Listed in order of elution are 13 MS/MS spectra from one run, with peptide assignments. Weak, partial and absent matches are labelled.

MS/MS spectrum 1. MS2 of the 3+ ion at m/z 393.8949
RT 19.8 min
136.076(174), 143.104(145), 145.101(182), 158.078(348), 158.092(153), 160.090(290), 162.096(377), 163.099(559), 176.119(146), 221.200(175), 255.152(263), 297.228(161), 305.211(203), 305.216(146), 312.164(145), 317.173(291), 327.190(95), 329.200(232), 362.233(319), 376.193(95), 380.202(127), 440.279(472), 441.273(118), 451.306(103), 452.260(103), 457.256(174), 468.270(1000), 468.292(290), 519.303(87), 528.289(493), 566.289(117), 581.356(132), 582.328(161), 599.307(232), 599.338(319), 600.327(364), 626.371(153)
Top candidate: (+304.21)-YIAAQGPR
How sure: 75%
Peak annotations:
* 136.076 = imm. Y
* 158.092 = y1-NH3
* 305.211 = intact tag
* 312.164 = y3-NH3
* 329.200 = y3
* 440.279 = a1
* 457.256 = y4
* 468.270 = b1
* 528.289 = y5
* 581.356 = b2

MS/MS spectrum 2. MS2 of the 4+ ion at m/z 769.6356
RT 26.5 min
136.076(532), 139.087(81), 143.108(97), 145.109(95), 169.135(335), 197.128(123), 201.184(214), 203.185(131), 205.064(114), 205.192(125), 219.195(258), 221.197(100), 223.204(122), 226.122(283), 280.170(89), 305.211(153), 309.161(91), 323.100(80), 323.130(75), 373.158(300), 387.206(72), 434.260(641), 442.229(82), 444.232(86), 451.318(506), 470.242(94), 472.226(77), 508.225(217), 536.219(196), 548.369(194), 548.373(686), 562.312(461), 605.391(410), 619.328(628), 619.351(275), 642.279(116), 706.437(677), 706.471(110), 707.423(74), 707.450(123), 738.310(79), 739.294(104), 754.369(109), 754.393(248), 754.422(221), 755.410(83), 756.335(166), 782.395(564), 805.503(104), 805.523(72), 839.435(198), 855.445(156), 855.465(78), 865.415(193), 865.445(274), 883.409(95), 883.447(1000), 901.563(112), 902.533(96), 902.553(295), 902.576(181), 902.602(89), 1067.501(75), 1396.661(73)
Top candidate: (+304.21)-EQGYTPSGTGNQNPAGM(+15.99)YPVTGPK(+304.21)
How sure: 99%
Residues whose order the peaks leave open: P6-N11, Q12-Y18
Peak annotations:
* 136.076 = imm. Y
* 169.135 = int. PV-CO
* 197.128 = int. PV
* 205.064 = int. GM(+15.99)
* 305.211 = intact tag
* 434.260 = b1
* 451.318 = y1
* 536.219 = int. PAGM(+15.99)Y
* 548.369 = y2
* 562.312 = b2
* 605.391 = y3
* 619.328 = b3
* 706.437 = y4
* 782.395 = b4
* 805.503 = y5
* 855.445 = a5
* 865.445 = b5-H2O
* 883.447 = b5
* 902.553 = y6
* 1396.661 = b11

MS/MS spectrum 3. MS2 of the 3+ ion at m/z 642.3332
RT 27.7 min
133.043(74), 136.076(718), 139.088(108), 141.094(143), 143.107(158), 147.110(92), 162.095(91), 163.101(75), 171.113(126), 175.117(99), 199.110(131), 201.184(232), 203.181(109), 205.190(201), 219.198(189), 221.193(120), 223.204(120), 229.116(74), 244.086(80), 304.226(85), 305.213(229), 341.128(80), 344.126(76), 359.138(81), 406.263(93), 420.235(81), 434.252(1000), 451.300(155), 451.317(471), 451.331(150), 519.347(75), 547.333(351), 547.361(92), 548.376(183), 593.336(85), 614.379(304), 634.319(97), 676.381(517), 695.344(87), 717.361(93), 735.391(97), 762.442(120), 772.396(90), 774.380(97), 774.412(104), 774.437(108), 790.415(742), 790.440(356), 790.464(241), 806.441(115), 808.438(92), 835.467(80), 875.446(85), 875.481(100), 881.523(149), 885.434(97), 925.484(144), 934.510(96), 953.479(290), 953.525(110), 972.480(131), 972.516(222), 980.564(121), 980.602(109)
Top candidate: (+304.21)-EIENYPTC(+57.02)YK(+304.21)
How sure: 99%
Residues whose order the peaks leave open: none
Peak annotations:
* 133.043 = imm. C(cam)
* 136.076 = imm. Y
* 305.213 = intact tag
* 341.128 = int. PTC(+57.02)-H2O
* 359.138 = int. PTC(+57.02)
* 406.263 = a1
* 434.252 = b1
* 451.317 = y1
* 519.347 = a2
* 547.333 = b2
* 614.379 = y2
* 676.381 = b3
* 772.396 = b4-H2O
* 774.412 = y3
* 790.415 = b4
* 875.446 = y4
* 925.484 = a5
* 953.479 = b5
* 972.516 = y5

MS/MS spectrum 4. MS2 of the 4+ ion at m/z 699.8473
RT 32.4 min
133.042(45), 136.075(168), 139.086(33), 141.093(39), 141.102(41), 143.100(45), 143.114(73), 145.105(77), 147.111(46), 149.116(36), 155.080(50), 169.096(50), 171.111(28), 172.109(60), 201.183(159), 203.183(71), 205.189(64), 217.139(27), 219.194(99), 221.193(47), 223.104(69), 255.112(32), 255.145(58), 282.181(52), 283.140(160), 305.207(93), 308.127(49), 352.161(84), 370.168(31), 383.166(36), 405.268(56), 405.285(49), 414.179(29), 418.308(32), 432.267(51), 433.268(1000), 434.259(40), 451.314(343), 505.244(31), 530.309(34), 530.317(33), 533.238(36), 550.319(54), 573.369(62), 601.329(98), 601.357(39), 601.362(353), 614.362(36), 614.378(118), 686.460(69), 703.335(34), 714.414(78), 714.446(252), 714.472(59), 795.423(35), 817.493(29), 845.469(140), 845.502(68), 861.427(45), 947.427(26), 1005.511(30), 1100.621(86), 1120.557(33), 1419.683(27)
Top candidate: (+304.21)-QPAIMPGQSYGLEDGSC(+57.02)SYK(+304.21)
How sure: 90%
Residues whose order the peaks leave open: P6-Y10, G11-D14, G15-S16, C17-S18
Peak annotations:
* 133.042 = imm. C(cam)
* 136.075 = imm. Y
* 141.102 = int. PA-CO
* 155.080 = int. PG
* 169.096 = int. PA
* 171.111 = int. GL
* 282.181 = int. PAI
* 283.140 = int. PGQ
* 370.168 = int. PGQS
* 405.268 = a1
* 414.179 = int. MPGQ
* 433.268 = b1
* 451.314 = y1
* 530.317 = b2
* 573.369 = a3
* 601.362 = b3
* 614.378 = y2
* 714.446 = b4
* 845.469 = b5
* 861.427 = y4
* 1005.511 = y6
* 1419.683 = y10

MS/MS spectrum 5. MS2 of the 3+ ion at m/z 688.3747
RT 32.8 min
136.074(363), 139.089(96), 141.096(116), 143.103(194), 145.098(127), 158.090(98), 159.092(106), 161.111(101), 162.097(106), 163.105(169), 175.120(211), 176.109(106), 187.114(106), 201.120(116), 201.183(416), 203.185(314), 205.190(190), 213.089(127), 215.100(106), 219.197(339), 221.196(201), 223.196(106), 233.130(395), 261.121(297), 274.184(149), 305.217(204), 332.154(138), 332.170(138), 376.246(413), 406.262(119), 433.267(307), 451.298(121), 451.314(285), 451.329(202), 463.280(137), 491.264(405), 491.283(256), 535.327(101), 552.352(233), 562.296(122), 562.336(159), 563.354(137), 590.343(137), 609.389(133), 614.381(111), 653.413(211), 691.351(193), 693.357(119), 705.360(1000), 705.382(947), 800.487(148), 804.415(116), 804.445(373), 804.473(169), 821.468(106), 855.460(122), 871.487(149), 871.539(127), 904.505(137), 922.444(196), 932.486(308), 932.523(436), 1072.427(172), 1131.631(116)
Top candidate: (+304.21)-ADVDVQPYAFTTK(+304.21)
How sure: 90%
Residues whose order the peaks leave open: P7-A9
Peak annotations:
* 136.074 = imm. Y
* 376.246 = b1
* 451.314 = y1
* 463.280 = a2
* 491.283 = b2
* 590.343 = b3
* 653.413 = y3
* 705.382 = b4
* 800.487 = y4
* 804.445 = b5
* 904.505 = a6
* 932.486 = b6
* 1131.631 = y7

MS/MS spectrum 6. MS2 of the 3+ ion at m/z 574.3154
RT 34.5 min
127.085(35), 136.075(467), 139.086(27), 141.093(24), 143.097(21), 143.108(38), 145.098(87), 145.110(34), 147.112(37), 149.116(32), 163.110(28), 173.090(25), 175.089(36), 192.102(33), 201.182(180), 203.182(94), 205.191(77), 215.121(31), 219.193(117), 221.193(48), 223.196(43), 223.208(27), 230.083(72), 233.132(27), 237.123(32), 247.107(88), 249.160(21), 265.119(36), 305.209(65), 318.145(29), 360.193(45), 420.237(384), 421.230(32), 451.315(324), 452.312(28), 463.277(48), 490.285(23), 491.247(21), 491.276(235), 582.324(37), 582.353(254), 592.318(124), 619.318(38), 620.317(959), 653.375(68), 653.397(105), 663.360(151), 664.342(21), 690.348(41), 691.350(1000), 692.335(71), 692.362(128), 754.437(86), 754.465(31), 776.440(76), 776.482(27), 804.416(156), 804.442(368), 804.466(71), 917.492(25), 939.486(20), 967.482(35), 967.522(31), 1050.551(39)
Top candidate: (+304.21)-DAEALYTAMK(+304.21)
How sure: 99%
Residues whose order the peaks leave open: none
Peak annotations:
* 136.075 = imm. Y
* 145.098 = int. TA-CO
* 173.090 = int. TA
* 237.123 = int. YT-CO
* 247.107 = int. YT-H2O
* 265.119 = int. YT
* 305.209 = intact tag
* 420.237 = b1
* 451.315 = y1
* 463.277 = a2
* 491.276 = b2
* 582.353 = y2
* 592.318 = a3
* 620.317 = b3
* 653.397 = y3
* 663.360 = a4
* 691.350 = b4
* 754.437 = y4
* 776.440 = a5
* 804.442 = b5
* 917.492 = y5
* 967.482 = b6
* 1050.551 = b7-H2O

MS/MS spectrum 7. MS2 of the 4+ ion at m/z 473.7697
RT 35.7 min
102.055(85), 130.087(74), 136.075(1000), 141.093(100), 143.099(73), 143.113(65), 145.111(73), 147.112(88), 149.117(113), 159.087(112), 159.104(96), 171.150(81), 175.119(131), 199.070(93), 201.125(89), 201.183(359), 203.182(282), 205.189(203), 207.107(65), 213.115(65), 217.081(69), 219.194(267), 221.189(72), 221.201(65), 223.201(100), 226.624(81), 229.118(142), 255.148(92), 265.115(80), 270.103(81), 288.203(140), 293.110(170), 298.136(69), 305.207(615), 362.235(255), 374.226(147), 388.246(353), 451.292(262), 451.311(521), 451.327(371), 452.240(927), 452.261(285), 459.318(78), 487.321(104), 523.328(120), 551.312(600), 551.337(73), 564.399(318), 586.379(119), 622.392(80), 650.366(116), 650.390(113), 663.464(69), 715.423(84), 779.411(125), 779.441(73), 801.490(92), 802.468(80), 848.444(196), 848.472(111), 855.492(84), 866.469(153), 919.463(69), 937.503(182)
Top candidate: (+304.21)-M(+15.99)VVESAYEVIK(+304.21)
How sure: 99%
Residues whose order the peaks leave open: Y7-E8
Peak annotations:
* 102.055 = imm. E
* 136.075 = imm. Y
* 199.070 = int. ES-H2O
* 217.081 = int. ES
* 229.118 = int. VE
* 265.115 = int. YE-CO
* 293.110 = int. YE
* 388.246 = y4-NH3^2
* 451.311 = y1
* 452.240 = b1
* 523.328 = a2
* 551.312 = b2
* 564.399 = y2
* 586.379 = b3-CH4SO
* 622.392 = a3
* 650.390 = b3
* 663.464 = y3
* 715.423 = b4-CH4SO
* 779.441 = b4
* 848.444 = b5-H2O
* 866.469 = b5
* 919.463 = b6-H2O
* 937.503 = b6

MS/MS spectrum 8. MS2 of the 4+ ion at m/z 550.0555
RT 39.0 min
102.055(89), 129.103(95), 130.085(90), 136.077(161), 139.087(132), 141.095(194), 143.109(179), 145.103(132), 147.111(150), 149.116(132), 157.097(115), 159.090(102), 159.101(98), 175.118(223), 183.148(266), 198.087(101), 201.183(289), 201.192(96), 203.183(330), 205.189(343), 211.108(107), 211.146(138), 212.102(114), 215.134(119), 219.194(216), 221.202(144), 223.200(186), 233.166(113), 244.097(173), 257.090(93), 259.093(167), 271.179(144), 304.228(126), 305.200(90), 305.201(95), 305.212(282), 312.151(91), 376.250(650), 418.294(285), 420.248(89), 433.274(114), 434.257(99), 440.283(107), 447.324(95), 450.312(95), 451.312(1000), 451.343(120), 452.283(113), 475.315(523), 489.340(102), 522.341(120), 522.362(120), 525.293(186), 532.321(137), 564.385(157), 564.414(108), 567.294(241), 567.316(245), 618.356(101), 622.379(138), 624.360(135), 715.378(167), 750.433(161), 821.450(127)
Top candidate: (+304.21)-LAETQEEISAEVAAK(+304.21)
How sure: 90%
Residues whose order the peaks leave open: E3-A13
Peak annotations:
* 102.055 = imm. E
* 305.212 = intact tag
* 418.294 = b1
* 451.312 = y1
* 489.340 = b2
* 522.362 = y2

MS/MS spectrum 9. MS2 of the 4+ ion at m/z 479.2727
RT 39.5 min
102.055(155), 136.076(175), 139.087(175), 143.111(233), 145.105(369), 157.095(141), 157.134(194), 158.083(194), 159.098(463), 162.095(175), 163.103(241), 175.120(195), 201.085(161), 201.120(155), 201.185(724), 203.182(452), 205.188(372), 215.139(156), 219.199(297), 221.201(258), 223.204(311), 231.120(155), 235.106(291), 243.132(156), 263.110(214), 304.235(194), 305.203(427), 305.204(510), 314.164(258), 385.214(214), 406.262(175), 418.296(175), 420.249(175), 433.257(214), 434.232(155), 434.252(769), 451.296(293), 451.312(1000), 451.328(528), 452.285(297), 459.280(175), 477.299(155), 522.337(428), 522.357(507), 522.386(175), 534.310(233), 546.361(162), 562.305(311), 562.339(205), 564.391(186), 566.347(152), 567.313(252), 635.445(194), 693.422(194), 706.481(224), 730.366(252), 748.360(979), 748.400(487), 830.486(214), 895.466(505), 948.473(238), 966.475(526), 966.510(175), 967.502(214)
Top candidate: (+304.21)-EQADFAIEALAK(+304.21)
How sure: 65%
Alternative assignments: (+304.21)-EQADFALEALAK(+304.21) (prob. 30%)
The I/L forms fit the peaks equally well.
Peak annotations (top candidate):
* 102.055 = imm. E
* 406.262 = a1
* 434.252 = b1
* 451.312 = y1
* 522.357 = y2
* 534.310 = a2
* 562.305 = b2
* 635.445 = y3
* 706.481 = y4
* 730.366 = b4-H2O
* 748.360 = b4
* 948.473 = b6-H2O
* 966.475 = b6

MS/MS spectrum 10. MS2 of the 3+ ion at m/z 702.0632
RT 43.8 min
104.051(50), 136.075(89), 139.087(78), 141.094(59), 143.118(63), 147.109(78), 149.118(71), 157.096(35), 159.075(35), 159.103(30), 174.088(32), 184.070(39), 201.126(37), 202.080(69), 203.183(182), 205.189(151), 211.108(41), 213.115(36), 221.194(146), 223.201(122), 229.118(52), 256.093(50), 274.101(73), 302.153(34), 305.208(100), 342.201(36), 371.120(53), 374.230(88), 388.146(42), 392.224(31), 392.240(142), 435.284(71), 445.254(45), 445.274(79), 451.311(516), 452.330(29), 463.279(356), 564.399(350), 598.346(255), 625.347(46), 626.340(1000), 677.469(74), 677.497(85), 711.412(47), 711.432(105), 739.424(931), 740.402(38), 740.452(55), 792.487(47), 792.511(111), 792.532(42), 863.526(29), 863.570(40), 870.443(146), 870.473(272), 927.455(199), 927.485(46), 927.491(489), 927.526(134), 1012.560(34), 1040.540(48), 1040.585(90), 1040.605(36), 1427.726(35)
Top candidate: (+304.21)-SAYLMGLNSADLLK(+304.21)
How sure: 99%
Residues whose order the peaks leave open: N8-A10
Peak annotations:
* 104.051 = imm. M
* 136.075 = imm. Y
* 159.075 = int. SA
* 174.088 = int. NS-CO
* 184.070 = int. NS-H2O
* 202.080 = int. NS
* 229.118 = int. DL
* 256.093 = int. SAD-H2O
* 274.101 = int. SAD
* 302.153 = int. LMG
* 342.201 = int. DLL
* 388.146 = int. NSAD
* 392.240 = b1
* 435.284 = a2
* 445.274 = b2-H2O
* 451.311 = y1
* 463.279 = b2
* 564.399 = y2
* 598.346 = a3
* 626.340 = b3
* 677.497 = y3
* 711.432 = a4
* 739.424 = b4
* 792.511 = y4
* 870.473 = b5
* 927.491 = b6
* 1040.585 = b7
* 1427.726 = b11

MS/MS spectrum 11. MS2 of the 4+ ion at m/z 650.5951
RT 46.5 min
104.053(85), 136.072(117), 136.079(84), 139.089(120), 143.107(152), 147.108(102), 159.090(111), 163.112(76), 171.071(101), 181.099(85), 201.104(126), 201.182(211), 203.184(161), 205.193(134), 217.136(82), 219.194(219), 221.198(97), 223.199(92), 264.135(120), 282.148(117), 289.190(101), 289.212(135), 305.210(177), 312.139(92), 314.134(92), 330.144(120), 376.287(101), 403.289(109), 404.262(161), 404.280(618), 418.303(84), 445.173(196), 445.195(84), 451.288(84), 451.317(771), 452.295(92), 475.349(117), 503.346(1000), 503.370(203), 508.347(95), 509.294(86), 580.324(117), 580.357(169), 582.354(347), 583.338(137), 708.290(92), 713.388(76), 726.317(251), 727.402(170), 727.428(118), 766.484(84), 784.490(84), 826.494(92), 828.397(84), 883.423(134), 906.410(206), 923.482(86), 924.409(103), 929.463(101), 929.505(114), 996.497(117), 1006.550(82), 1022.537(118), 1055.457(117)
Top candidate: (+304.21)-VVPPSPMTDPTMLTDMMK(+304.21)
How sure: 90%
Residues whose order the peaks leave open: P3-S5, P6-L13, T14-D15
Peak annotations:
* 104.053 = imm. M
* 305.210 = intact tag
* 314.134 = int. TDP
* 330.144 = int. PMT
* 376.287 = a1
* 404.280 = b1
* 445.173 = int. PMTD
* 451.317 = y1
* 475.349 = a2
* 503.346 = b2
* 582.354 = y2
* 713.388 = y3
* 766.484 = b5-H2O
* 784.490 = b5
* 929.463 = y5

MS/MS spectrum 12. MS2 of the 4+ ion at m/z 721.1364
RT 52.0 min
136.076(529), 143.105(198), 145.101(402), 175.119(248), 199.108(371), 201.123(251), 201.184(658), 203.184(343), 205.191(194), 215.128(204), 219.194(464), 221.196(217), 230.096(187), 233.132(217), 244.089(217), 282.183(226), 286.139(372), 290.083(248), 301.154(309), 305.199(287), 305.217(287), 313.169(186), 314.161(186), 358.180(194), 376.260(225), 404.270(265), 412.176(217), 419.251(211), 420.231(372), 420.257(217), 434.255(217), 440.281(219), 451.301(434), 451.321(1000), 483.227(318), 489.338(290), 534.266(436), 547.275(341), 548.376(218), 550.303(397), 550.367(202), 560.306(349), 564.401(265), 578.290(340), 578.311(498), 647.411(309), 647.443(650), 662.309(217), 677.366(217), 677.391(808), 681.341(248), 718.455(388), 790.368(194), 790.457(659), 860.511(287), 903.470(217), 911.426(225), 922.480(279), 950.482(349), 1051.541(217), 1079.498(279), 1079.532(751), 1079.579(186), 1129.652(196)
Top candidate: (+304.21)-DGTVLC(+57.02)ELINGLYPEGQAPVK(+304.21)
How sure: 90%
Residues whose order the peaks leave open: G2-T3, L8-Y13, P14-A18, P19-V20
Peak annotations:
* 136.076 = imm. Y
* 420.231 = b1
* 451.321 = y1
* 550.303 = a3
* 560.306 = b3-H2O
* 578.311 = b3
* 647.443 = y3
* 677.366 = b4
* 790.457 = b5
* 950.482 = b6
* 1051.541 = a7
* 1079.532 = b7
* 1129.652 = y8

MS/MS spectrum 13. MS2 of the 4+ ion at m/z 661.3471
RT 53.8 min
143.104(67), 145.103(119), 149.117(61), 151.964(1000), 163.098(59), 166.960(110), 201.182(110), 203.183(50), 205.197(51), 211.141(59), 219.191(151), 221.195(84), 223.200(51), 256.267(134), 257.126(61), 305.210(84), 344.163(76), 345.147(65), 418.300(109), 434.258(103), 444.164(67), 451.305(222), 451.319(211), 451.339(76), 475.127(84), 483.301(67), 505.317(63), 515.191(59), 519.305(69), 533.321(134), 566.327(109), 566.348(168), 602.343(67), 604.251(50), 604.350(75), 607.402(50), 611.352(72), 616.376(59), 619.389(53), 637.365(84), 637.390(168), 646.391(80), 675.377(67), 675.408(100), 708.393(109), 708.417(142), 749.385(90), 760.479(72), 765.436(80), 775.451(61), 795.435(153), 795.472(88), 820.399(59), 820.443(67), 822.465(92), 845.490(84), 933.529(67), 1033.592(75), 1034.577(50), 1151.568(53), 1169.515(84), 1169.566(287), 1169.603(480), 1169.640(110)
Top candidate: (+304.21)-EVAAFAQFGSDLDAATQQLLSR
How sure: 90%
Residues whose order the peaks leave open: A6-A15, T16-Q17, Q18-R22
Peak annotations:
* 305.210 = intact tag
* 434.258 = b1
* 533.321 = b2
* 604.350 = b3
* 616.376 = y5
* 675.408 = b4
* 822.465 = b5
* 845.490 = y7

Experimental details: Species of origin: Felis catus. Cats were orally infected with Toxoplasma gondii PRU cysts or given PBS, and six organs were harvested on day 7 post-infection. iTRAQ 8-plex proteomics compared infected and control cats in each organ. Recorded for this sample: time: 7 days post-infection. Proteolysis: trypsin. Analysis was carried out on TripleTOF 5600.